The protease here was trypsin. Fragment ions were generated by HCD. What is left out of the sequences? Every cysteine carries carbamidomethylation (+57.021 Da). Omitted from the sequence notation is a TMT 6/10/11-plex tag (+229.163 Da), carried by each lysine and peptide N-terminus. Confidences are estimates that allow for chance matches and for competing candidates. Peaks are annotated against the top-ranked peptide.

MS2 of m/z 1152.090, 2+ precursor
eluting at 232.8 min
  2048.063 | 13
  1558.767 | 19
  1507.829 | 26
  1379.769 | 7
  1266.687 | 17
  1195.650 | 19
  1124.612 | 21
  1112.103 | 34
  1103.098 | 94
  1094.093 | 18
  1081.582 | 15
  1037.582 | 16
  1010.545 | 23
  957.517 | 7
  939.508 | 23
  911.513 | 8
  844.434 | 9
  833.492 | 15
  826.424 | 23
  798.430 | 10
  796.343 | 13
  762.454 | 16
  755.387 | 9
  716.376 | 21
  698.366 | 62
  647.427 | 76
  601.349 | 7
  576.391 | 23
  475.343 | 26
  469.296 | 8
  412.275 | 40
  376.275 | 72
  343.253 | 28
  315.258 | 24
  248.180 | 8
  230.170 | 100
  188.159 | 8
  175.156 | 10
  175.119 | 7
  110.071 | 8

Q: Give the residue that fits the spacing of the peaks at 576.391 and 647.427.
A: Observed 71.036, residue mass 71.037, matched to alanine (A).

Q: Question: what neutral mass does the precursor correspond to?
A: Using (m/z − 1.00728) × 2, the mass is 2302.165 Da.

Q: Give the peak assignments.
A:
* 230.17 = intact tag
* 315.26 = a1
* 343.25 = b1
* 376.28 = y1
* 412.28 = b2-H3PO4
* 469.30 = b3-H3PO4
* 475.34 = y2
* 576.39 = y3
* 647.43 = y4
* 698.37 = b6-H3PO4
* 755.39 = b7-H3PO4
* 762.45 = y5
* 796.34 = b6
* 826.42 = b8-H3PO4
* 833.49 = y6
* 939.51 = b9-H3PO4
* 1010.55 = b10-H3PO4
* 1037.58 = y8
* 1081.58 = b11-H3PO4
* 1103.10 = parent-H3PO4^2
* 1124.61 = y9
* 1195.65 = y10
* 1266.69 = y11
* 1379.77 = y12
* 1507.83 = y14
* 1558.77 = b16-H3PO4

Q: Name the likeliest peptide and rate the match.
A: IS[+79.9663]GGGDGALAASGFADATVK
Conf.: very strong, 99%
Also possible: none

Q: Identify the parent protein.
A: Flagellar associated protein (CHLRE_14g614850v5, A0A2K3CXH6), residues 769 to 788.

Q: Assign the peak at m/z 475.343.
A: The ion y2 accounts for m/z 475.343: the last 2 residues (VK), charge 1+.